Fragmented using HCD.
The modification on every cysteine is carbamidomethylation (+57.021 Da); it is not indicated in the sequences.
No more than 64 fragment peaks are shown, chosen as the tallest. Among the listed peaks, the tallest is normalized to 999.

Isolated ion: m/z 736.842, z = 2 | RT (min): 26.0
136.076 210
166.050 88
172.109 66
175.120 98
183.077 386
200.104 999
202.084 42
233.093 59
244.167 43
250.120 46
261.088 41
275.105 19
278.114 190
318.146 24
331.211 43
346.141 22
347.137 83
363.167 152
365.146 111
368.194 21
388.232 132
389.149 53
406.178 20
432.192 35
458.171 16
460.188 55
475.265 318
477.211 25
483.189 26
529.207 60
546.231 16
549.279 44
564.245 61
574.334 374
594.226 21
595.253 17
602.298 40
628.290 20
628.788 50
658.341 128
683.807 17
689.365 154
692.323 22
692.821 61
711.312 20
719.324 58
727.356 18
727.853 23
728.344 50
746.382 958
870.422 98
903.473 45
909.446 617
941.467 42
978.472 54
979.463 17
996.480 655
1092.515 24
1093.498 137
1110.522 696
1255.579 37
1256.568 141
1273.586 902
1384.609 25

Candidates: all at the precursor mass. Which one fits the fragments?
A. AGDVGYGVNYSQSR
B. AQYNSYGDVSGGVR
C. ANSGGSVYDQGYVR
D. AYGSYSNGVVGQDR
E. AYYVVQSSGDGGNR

Chosen: B (AQYNSYGDVSGGVR).

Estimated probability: 99%
Fragment ions: Y immonium (136.076), a2 (172.109), y1 (175.120), b2-NH3 (183.077), b2 (200.104), NS internal (202.084), YN-CO internal (250.120), YN internal (278.114), y3 (331.211), b3-NH3 (346.141), YNS-H2O internal (347.137), b3 (363.167), YNS internal (365.146), y4 (388.232), b4-NH3 (460.188), y5 (475.265), b4 (477.211), b5-H2O (546.231), b5 (564.245), y6 (574.334), y12-H2O²⁺ (628.290), y12-NH3²⁺ (628.788), y7 (689.365), y13-H2O²⁺ (692.323), y8 (746.382), y9 (909.446), y10-H2O (978.472), y10 (996.480), y11-H2O (1092.515), y11-NH3 (1093.498), y11 (1110.522), y12-H2O (1255.579), y12-NH3 (1256.568), y12 (1273.586), y13-NH3 (1384.609)